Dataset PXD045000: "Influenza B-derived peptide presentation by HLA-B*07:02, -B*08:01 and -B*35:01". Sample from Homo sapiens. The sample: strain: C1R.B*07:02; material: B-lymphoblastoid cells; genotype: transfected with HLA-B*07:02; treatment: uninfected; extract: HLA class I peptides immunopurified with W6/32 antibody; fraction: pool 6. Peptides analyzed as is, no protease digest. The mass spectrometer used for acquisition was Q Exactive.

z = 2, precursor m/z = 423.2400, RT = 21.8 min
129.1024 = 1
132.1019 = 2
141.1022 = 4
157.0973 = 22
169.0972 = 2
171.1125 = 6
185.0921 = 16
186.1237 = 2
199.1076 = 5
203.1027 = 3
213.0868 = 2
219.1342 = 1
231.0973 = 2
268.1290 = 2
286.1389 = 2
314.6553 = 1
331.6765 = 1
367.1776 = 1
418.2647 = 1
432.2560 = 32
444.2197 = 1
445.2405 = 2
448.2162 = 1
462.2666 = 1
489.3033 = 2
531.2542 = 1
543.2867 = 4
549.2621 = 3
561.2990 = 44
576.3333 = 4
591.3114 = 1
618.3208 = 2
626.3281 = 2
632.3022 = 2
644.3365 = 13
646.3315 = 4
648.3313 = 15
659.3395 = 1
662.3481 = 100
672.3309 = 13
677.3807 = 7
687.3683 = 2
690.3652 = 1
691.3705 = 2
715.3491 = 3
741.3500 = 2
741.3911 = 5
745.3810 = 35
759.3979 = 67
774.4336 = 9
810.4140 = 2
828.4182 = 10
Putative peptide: APTSAGKTL
P(correct): 90%
Not ruled out: none found
Mods: none; Share of listed intensity explained: 6%; Source protein: DNA polymerase theta (POLQ, O75417); Stretches of unproven order: G6-T8
Peak annotations: y8 774.4336, y7 677.3807, y6 576.3333, a2 141.1022, b2 169.0972, y1 132.1019, y5 489.3033, y4 418.2647